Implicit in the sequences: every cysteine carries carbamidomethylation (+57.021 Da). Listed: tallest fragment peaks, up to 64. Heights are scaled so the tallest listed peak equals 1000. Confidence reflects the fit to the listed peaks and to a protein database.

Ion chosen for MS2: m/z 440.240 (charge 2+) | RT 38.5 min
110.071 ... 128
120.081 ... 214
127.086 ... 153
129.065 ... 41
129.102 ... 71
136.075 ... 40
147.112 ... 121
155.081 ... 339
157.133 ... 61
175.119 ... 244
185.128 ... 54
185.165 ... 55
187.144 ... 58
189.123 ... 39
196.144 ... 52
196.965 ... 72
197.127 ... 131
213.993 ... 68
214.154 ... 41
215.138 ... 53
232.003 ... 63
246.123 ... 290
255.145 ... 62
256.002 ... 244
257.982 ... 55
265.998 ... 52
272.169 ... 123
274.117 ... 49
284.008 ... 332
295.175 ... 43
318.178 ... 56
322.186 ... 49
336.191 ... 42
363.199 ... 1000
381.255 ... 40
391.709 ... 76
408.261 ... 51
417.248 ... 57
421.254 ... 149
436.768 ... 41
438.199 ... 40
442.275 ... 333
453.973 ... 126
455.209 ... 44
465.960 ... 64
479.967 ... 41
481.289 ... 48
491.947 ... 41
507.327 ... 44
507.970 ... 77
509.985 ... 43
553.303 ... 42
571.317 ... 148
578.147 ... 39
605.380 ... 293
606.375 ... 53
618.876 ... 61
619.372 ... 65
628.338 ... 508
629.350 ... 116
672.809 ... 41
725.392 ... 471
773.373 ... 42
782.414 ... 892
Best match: PGPGEGLPR
Probability correct: 90%
Modified residues: none | Calculated mass: 878.4610 Da | Explained intensity: 52% | Organism: Homo sapiens
Peak identities: y1+ +R 175.119 | y2+ +P 272.169 | y4+ +GL 442.275 | y5+ +E 571.317 | y6+ +G 628.338 | y7+ +P 725.392 | y7++ 363.199 | y8+ +G 782.414 | y8++ 391.709 | b2+ +PG 155.081 | b5+ +PGE 438.199 | y2-NH3+ 255.145 | y5-H2O+ 553.303 | a2+ 127.086

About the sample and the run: Source organism: Homo sapiens. The data were collected using HCD fragmentation.